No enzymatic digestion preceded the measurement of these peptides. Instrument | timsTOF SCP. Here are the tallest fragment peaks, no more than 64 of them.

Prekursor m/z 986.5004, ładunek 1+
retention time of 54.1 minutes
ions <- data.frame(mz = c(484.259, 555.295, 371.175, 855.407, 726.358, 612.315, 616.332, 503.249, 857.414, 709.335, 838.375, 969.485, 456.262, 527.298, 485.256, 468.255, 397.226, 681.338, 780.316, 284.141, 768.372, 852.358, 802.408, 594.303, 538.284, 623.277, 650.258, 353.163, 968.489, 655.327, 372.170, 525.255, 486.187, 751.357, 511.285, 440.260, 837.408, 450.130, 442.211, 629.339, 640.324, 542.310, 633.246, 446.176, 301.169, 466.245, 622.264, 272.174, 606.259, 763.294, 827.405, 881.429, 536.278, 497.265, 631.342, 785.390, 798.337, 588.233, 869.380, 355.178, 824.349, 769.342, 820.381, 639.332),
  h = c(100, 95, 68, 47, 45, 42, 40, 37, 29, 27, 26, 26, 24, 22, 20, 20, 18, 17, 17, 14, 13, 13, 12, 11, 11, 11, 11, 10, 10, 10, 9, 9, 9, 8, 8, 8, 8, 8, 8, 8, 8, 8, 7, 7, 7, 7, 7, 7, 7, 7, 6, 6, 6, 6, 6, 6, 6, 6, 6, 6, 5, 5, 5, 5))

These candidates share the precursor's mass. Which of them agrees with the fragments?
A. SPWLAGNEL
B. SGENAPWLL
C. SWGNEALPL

A, namely SPWLAGNEL.

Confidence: near certain
Explained peaks:
y5: 503.249
y6: 616.332
y7: 802.408
b3: 371.175
b4: 484.259
b5: 555.295
b6: 612.315
b7: 726.358
b8: 855.407
y7-NH3: 785.390
b4-H2O: 466.245
b6-H2O: 594.303
b7-NH3: 709.335
b8-H2O: 837.408
b8-NH3: 838.375
a4: 456.262
a5: 527.298
a8: 827.405
prec-H2O: 968.489
prec-NH3: 969.485
int(PW): 284.141
int(PWL): 397.226
int(PWLA): 468.255
int(PWLAGN): 639.332
b4 iso1: 485.256